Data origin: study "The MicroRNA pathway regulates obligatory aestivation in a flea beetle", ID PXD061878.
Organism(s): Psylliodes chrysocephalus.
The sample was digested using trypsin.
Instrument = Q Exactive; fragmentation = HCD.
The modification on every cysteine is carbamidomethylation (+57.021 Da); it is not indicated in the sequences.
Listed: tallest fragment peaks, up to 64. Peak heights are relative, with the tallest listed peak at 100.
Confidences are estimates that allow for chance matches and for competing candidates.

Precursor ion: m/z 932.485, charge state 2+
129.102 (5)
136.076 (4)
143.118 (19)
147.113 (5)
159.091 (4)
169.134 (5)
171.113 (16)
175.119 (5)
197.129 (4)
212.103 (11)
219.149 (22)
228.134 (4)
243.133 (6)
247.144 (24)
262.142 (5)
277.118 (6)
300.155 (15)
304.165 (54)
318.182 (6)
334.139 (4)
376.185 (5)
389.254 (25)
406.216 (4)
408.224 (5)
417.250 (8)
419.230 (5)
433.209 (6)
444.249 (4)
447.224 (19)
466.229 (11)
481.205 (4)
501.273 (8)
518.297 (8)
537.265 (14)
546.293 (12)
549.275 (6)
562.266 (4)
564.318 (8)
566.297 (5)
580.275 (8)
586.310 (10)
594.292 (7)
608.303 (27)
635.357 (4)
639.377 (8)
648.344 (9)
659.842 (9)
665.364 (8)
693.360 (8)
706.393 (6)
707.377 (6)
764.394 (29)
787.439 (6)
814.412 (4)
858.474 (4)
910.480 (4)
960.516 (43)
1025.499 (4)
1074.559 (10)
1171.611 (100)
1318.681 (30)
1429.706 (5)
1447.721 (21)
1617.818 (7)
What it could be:
1. VFGIEFPNPVGVAAGFDK (prob. 99%)
PTMs: none
Molecular formula: C89H130N20O24
Intensity explained: 83%
Source protein: Dihydroorotate dehydrogenase (quinone), mitochondrial (PSYICH_LOCUS7770, A0A9P0CXU7)
Protein's organism: Psylliodes chrysocephalus
Fragment ions:
ion	m/z
y_12	1171.611
b_3	304.165
y_10	960.516
y_13	1318.681
y_8	764.394
y_6	608.303
a_4	389.254
b_2	247.144
a_2	219.149
y_14	1447.721
internal FGIE	447.224
internal GI-CO	143.118
internal GI	171.113
internal GIE	300.155
y_5	537.265
b_5	546.293
y_4	466.229
internal PN	212.103
y_11	1074.559
y_12++	586.310
y_13++	659.842
a_6	665.364
a_5	518.297
b_4	417.250
b_6	693.360
internal PNPVGV	564.318
y_16	1617.818
internal FGI	318.182
y_7	707.377
internal EF	277.118
internal IE	243.133
y_14-H2O	1429.706
y_2	262.142
internal PV-CO	169.134
y_1-H2O	129.102
internal PNPV	408.224
y_1	147.113
internal PV	197.129
internal GVA	228.134